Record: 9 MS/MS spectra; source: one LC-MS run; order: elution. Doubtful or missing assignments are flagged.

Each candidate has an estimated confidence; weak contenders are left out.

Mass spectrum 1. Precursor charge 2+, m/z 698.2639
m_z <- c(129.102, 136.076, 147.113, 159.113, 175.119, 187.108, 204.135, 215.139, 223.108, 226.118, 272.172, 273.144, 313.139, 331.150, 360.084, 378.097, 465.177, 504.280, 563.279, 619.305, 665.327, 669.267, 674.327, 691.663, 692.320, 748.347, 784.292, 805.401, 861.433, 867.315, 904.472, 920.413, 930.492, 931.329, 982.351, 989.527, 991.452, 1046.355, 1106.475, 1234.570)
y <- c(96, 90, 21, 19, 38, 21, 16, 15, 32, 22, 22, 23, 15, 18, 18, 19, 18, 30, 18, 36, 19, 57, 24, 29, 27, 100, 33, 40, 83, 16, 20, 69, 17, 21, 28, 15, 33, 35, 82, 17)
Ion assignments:
- y1 +R, 175.119
- y3 +C[+58.0055]E, 465.177
- y5 +GF, 669.267
- y7 +M[+15.9949]D, 931.329
- y8 +D, 1046.355
- b2 +VS, 187.108
- a2, 159.113
- int DM[+15.9949]D, 378.097
- Y immonium, 136.076
Peptide candidates:
#1 VSYDM[+15.9949]DGFC[+58.0055]ER (fairly confident, 90%)
Looks chimeric with: DAYRPTTDADKIEDEVTR, charge 3, m/z 699.00; its peaks: y4 504.280, y5 619.305, y6 748.347, y7 861.433, b8 920.413, y8 989.527, b9 991.452, b10 1106.475, b11 1234.570

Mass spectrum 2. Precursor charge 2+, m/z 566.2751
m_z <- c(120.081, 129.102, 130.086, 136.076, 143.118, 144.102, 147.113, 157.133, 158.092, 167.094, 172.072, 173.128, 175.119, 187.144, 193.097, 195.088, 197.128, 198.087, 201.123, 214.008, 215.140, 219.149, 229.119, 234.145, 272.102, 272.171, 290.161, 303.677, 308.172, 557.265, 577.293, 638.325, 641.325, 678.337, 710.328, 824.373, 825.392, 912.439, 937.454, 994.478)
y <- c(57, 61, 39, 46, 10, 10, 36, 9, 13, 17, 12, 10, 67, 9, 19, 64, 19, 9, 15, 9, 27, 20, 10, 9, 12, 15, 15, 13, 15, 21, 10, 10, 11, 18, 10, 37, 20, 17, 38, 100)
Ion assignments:
- y1 +R, 175.119
- y5, 710.328
- y6 +N, 824.373
- y7 +I, 937.454
- y8 +G, 994.478
- b2 +HG, 195.088
- b3 +I, 308.172
- y1-17, 158.092
- b3-18, 290.161
- a2, 167.094
- prec-18^2, 557.265
- F immonium, 120.081
Peptide candidates:
#1 HGINC[+58.0055]FINR (fairly confident, 90%)

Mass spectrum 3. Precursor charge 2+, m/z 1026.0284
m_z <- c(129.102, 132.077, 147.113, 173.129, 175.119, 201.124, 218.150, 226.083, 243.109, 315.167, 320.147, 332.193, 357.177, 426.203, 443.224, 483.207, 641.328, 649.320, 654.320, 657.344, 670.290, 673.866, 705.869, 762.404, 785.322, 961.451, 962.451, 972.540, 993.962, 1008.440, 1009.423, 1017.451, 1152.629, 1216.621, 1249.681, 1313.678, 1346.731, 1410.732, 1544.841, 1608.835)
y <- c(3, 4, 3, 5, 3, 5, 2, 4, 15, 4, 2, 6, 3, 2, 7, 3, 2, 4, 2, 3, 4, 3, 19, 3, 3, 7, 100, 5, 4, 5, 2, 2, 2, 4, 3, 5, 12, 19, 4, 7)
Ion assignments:
- y1 +K, 147.113
- y2 +A, 218.150
- y6, 649.320
- y7 +L, 762.404
- y9 +PI, 972.540
- y11 +PM[+15.9949], 1216.621
- y12 +P, 1313.678
- y12^2, 657.344
- y13 +P, 1410.732
- y13^2, 705.869
- y15 +PT, 1608.835
- b2 +SL, 201.124
- b3 +N, 315.167
- b4 +Q, 443.224
- b6 +PT, 641.328
- y1-18, 129.102
- y11-64, 1152.629
- y12-64, 1249.681
- y13-64, 1346.731
- y13-64^2, 673.866
- y15-64, 1544.841
- b4-17, 426.203
- a2, 173.129
Peptide candidates:
#1 SLNQPTPPPM[+15.9949]PILSQSEAK (confident, 99%)

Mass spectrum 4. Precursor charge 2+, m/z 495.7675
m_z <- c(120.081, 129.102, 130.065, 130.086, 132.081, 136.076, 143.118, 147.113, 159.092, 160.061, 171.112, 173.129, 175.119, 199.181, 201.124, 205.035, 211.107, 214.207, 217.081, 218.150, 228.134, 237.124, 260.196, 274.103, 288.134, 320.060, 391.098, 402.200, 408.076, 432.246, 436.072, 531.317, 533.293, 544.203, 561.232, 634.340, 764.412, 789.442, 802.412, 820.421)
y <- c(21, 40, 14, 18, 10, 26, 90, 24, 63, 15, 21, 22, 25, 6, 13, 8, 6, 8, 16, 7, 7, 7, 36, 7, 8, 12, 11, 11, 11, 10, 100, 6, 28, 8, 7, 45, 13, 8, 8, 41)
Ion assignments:
- y1 +K, 147.113
- y2 +I, 260.196
- y4 +GD, 432.246
- y5 +T, 533.293
- y6 +T, 634.340
- y7 +W, 820.421
- b2 +AV, 171.112
- y1-18, 129.102
- y1-17, 130.086
- y7-18, 802.412
- y7-17^2, 402.200
- a2, 143.118
- int TGD, 274.103
- int WT, 288.134
- W immonium, 159.092
Peptide candidates:
#1 AVWTTGDIK (confident, 99%)

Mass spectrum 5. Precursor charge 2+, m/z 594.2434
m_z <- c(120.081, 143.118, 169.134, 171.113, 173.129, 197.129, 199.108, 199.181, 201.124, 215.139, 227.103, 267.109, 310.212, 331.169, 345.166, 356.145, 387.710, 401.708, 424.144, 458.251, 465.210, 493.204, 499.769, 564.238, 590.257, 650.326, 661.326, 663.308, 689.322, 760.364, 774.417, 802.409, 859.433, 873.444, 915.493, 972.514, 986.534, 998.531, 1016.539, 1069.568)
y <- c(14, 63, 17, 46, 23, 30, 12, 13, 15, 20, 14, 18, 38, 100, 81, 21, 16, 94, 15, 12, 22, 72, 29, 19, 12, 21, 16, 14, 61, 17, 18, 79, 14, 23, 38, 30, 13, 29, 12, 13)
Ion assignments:
- y5, 650.326
- F immonium, 120.081
Peptide candidates:
#1 C[+58.0055]DNFTTSWR (tentative, 60%)
#2 something else (tentative, 40%)

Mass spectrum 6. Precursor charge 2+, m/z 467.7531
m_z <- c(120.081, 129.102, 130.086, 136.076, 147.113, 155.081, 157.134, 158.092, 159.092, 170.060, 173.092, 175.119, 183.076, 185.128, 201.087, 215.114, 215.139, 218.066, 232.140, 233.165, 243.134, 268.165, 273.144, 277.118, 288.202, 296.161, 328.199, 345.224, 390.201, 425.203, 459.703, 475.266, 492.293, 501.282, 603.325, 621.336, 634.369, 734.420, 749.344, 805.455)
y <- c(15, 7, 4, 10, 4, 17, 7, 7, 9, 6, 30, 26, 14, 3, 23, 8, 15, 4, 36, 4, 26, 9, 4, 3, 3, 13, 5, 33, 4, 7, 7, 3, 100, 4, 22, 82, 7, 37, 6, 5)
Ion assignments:
- y1 +R, 175.119
- y2 +G, 232.140
- y3 +L, 345.224
- y4 +F, 492.293
- y5 +E, 621.336
- y6 +L, 734.420
- y7 +A, 805.455
- b2 +EA, 201.087
- y1-17, 158.092
- y2-17, 215.114
- y3-17, 328.199
- y4-17, 475.266
- y5-18, 603.325
- b2-18, 183.076
- b3-18, 296.161
- b4-18, 425.203
- a2, 173.092
- int AL-28, 157.134
- int AL, 185.128
- int LE-28, 215.139
- int LE, 243.134
- int EF, 277.118
- int LEF, 390.201
- F immonium, 120.081
Peptide candidates:
#1 EALEFLGR (confident, 99%)

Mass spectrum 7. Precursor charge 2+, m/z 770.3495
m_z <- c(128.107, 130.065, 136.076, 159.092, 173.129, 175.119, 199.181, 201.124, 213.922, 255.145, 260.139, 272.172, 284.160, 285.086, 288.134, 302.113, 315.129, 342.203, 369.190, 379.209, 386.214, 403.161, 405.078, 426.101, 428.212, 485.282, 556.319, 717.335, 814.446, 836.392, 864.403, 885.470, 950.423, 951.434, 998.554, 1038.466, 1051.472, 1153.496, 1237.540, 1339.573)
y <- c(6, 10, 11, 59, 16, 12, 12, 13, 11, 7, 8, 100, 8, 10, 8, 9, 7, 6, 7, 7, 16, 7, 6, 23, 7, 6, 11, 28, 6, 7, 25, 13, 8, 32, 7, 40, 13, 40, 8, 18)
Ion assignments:
- y1 +R, 175.119
- y2 +P, 272.172
- y3 +N, 386.214
- y4 +V, 485.282
- y5 +A, 556.319
- y6 +C[+58.0055], 717.335
- y7 +F, 864.403
- y8 +S, 951.434
- y9 +S, 1038.466
- y10 +D, 1153.496
- y11 +W, 1339.573
- b2 +VT, 201.124
- y2-17, 255.145
- b3-18, 369.190
- a2, 173.129
- int TW-28, 260.139
- int TW, 288.134
- int WD, 302.113
- int TWD, 403.161
- W immonium, 159.092
Peptide candidates:
#1 VTWDSSFC[+58.0055]AVNPR (fairly confident, 90%)

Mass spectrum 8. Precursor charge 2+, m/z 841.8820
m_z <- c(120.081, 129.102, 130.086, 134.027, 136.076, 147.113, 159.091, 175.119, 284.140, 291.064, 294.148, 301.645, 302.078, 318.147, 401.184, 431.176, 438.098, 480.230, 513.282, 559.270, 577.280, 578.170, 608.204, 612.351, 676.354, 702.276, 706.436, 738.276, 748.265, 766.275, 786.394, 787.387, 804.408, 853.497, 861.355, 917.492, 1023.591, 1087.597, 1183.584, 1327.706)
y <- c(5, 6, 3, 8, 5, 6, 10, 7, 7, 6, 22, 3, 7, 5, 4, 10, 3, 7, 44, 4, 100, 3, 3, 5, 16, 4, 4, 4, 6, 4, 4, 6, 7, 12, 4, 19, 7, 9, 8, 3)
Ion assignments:
- y1 +K, 147.113
- y2 +M[+15.9949], 294.148
- y3 +W, 480.230
- y4 +P, 577.280
- y5 +V, 676.354
- y6 +Q, 804.408
- y7 +L, 917.492
- y9 +GI, 1087.597
- b7, 766.275
- y1-18, 129.102
- y1-17, 130.086
- y4-64, 513.282
- y4-18, 559.270
- y5-64, 612.351
- y6-17, 787.387
- y7-64, 853.497
- b3-18, 302.078
- b7-64, 702.276
- b7-18, 748.265
- b8-18, 861.355
- a7, 738.276
- int PW, 284.140
- int C[+58.0055]E, 291.064
- int M[+15.9949]GI, 318.147
- int PWM[+15.9949], 431.176
- int C[+58.0055]EM[+15.9949], 438.098
- W immonium, 159.091
Peptide candidates:
#1 GTC[+58.0055]EM[+15.9949]GILQVPWM[+15.9949]K (fairly confident, 90%)

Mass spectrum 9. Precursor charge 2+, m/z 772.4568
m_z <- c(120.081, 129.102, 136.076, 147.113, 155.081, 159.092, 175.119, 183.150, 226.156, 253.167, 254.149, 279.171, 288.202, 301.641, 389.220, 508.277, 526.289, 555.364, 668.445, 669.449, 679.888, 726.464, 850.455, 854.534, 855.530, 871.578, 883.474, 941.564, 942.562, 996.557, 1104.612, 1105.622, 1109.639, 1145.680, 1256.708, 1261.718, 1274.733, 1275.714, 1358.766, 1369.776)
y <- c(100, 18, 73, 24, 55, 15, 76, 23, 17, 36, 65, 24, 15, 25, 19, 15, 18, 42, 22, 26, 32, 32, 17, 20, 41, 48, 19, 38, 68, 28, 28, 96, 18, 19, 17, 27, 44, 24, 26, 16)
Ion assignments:
- y1 +R, 175.119
- y2 +L, 288.202
- y7, 871.578
- y9 +C[+58.0055]L, 1145.680
- b7, 883.474
- b8 +I, 996.557
- b9 +I, 1109.639
- b10 +F, 1256.708
- b2-17, 253.167
- F immonium, 120.081
Peptide candidates:
#1 LREC[+58.0055]LPLIIFLR (fairly confident, 90%)

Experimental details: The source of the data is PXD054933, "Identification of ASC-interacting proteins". Biological source: Mus musculus. BMDMs primed with LPS (500 ng/mL, 4 h) then ATP (5 mM, 20 min); lysates immunoprecipitated with anti-ASC antibody; LC-MS/MS on Q Exactive HF. The sample: material: bone marrow-derived macrophages; genotype: Asc knockout; treatment: LPS plus ATP; dose: LPS 500 ng/mL, ATP 5 mM; extract: anti-ASC immunoprecipitation. The protein sample was treated with trypsin for digestion. MS/MS on Q Exactive HF, fragmentation by HCD.